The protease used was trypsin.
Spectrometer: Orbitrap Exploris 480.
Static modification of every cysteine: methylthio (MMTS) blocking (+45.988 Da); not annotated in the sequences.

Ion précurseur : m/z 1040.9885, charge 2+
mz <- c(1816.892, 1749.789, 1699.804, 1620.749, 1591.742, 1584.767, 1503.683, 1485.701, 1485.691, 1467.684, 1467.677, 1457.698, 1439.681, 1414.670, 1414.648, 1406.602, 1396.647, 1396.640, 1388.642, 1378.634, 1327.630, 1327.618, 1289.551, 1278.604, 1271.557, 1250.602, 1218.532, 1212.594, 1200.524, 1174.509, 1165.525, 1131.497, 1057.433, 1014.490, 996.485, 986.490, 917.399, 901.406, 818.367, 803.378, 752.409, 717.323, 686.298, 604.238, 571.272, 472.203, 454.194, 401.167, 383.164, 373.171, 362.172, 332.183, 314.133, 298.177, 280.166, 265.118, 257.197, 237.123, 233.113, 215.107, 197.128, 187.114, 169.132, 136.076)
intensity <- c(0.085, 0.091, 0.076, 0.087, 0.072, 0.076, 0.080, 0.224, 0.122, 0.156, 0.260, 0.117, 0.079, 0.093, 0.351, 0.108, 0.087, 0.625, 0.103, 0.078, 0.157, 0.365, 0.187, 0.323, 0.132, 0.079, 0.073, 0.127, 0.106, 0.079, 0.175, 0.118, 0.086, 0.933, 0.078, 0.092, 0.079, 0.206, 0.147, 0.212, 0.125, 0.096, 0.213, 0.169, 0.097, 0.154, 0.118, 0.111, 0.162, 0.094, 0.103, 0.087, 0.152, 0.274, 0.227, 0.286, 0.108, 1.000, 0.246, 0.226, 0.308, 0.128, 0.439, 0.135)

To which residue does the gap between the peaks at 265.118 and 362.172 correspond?
For a gap of 97.054, the match is proline (P), with residue mass 97.053.

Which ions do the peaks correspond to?
m/z 136.076: immonium Y
m/z 233.113: y2
m/z 237.123: a2
m/z 265.118: b2
m/z 280.166: int(PVT-H2O)
m/z 298.177: int(PVT)
m/z 314.133: int(PTD)
m/z 332.183: y3
m/z 362.172: b3
m/z 373.171: int(DSAV)
m/z 401.167: int(PTDS)
m/z 472.203: int(PTDSA)
m/z 571.272: int(PTDSAV)
m/z 803.378: y8
m/z 1165.525: b10
m/z 1250.602: a11
m/z 1278.604: b11
m/z 1406.602: y13
m/z 1591.742: b14
m/z 1620.749: y15
m/z 1749.789: b16
m/z 1816.892: y17

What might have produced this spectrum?
  TYPVTIGFHCLPTDSAVDV (0.99)

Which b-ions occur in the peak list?
b2, b3, b10, b11, b14 and b16.

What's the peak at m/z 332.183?
Peak m/z 332.183 -> y3: the last 3 residues (VDV), charge 1+.

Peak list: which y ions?
y2, y3, y8, y13, y15 and y17.

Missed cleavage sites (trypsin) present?
None.